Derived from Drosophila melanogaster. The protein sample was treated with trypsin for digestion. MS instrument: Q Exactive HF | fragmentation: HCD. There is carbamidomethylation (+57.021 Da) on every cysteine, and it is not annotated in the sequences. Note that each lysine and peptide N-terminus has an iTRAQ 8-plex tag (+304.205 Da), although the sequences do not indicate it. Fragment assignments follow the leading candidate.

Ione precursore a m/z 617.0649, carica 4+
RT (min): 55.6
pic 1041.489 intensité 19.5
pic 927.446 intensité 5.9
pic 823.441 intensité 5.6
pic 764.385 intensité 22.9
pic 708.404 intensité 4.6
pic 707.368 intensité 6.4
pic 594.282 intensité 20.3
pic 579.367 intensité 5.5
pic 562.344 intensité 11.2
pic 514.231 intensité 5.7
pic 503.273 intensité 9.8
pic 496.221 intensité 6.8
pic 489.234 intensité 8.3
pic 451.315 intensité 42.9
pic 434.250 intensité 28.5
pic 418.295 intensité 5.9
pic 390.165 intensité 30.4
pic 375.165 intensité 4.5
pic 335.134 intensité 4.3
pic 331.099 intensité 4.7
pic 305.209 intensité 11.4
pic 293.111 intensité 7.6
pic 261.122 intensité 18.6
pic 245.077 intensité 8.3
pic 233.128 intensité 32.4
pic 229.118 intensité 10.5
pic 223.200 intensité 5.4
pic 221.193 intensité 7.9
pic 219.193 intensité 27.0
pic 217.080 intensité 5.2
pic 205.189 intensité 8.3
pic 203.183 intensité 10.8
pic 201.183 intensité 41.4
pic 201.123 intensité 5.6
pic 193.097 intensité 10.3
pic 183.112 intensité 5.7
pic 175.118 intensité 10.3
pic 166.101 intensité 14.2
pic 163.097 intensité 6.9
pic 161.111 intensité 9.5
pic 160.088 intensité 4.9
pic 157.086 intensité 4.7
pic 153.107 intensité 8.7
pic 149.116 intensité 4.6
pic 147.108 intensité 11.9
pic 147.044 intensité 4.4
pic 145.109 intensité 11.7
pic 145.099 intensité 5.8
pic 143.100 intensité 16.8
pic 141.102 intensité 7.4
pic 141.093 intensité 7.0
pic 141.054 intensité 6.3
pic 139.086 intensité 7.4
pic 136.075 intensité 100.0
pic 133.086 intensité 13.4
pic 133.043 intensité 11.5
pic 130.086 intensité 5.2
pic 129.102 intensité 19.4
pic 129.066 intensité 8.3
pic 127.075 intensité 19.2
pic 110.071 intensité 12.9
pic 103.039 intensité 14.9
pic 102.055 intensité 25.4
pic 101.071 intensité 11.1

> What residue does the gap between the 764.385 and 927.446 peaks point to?
It works out to 163.061, which fits tyrosine (Y) (residue mass 163.063).

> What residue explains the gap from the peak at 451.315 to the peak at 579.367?
Subtraction gives 128.052, which matches the residue mass of glutamine (Q) (128.059).

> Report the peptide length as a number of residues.
Residues: 15.

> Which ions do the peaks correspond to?
y1 +K 451.315, y2 +Q 579.367, y4 +DE 823.441, b1 +E 434.250, b2 +C 594.282, b3 +L 707.368, b4 +G 764.385, b5 +Y 927.446, b6 +N 1041.489, y2-NH3 562.344, internal GYN 335.134, internal YNP 375.165, internal PYE 390.165, internal PYEV 489.234, immonium Q 101.071, immonium E 102.055, immonium C(cam) 133.043, immonium Y 136.075, tag ion 305.209

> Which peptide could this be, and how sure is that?
  ECLGYNPYEVLDEQK (prob. 0.99)

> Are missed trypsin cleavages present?
Missed cleavages: none.